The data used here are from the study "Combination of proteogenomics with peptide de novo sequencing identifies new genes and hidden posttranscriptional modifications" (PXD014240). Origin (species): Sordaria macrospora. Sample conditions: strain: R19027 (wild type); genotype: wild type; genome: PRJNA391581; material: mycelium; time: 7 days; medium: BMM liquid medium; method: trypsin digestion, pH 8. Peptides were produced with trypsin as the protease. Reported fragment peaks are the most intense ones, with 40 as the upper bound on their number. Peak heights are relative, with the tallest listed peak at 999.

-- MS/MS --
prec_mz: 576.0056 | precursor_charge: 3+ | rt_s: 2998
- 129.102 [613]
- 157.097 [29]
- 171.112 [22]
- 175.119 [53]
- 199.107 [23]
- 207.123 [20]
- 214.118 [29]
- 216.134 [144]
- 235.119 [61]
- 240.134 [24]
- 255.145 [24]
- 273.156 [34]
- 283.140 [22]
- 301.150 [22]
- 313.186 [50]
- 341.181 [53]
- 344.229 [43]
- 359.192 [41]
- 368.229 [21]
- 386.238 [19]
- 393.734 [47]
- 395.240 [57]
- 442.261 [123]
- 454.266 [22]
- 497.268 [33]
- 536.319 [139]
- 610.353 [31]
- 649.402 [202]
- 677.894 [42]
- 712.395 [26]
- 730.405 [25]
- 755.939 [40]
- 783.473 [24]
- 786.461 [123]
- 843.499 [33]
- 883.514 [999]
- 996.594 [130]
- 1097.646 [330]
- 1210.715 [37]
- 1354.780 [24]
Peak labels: y1 +R (175.119), y4 +YVV (536.319), y5 +L (649.402), y6 +H (786.461), y6++ (393.734), y7 +P (883.514), y7++ (442.261), y8 +L (996.594), y9 +T (1097.646), y12 +GSI (1354.780), y12++ (677.894), y14++ +GV (755.939), b2 +SK (216.134), b3 +G (273.156), b8 (730.405), b9 +L (843.499), b2-NH3 (199.107), b3-H2O (255.145), b8-H2O (712.395), internal GV-CO (129.102), internal GV (157.097), internal PH-CO (207.123), internal GVG (214.118), internal PH (235.119), internal GVGS (301.150), internal GSIT (359.192)
Top hit: SKGVGSITLPHLYVVR 99%
PTMs: none; Theoretical neutral mass: 1724.9937 Da; Precursor error: +0.7 ppm; Matched intensity: 88%; Bond coverage: 10 of 15; Species: Sordaria macrospora; Precursor neutral mass: 1724.995 Da